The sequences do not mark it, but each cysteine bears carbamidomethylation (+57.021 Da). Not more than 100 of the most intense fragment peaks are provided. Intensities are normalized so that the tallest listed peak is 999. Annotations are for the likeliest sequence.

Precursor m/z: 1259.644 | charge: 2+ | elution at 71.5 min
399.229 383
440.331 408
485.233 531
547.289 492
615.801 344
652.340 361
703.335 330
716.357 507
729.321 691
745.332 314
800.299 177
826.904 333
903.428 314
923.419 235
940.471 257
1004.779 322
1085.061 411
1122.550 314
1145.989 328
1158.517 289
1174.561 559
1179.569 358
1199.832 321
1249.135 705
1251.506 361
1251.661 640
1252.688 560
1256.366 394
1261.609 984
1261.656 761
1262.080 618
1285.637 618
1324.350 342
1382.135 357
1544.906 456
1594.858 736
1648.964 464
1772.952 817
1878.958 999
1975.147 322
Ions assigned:
| m/z | ion |
|---|---|
| 547.289 | y5 |
| 1772.952 | y16 |
| 485.233 | b4 |
| 1285.637 | b11 |
| 1594.858 | b14 +PLV |
| 729.321 | b6-NH3 |
Likeliest peptide: NELQNFPELSLPLVDYVQTGNK
Match confidence: 60%
Alternative assignments: anything else (confidence 40%)
Precursor neutral mass: 2517.273 Da

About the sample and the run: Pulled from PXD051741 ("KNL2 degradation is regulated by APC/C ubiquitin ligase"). Material from Arabidopsis thaliana was analysed. GS-tagged KNL2 was affinity-purified on IgG magnetic beads from PSB-D cell extracts, separated by SDS-PAGE, and the gel lanes were sliced and digested in-gel with trypsin. Peptides were run on a C18 nanoLC coupled to a maXis plus UHR-QTOF with DDA and CID. Sample details: extract: IgG bead affinity purification, in-gel tryptic digest. Peptides were generated by digestion with trypsin. Instrument of acquisition: maXis.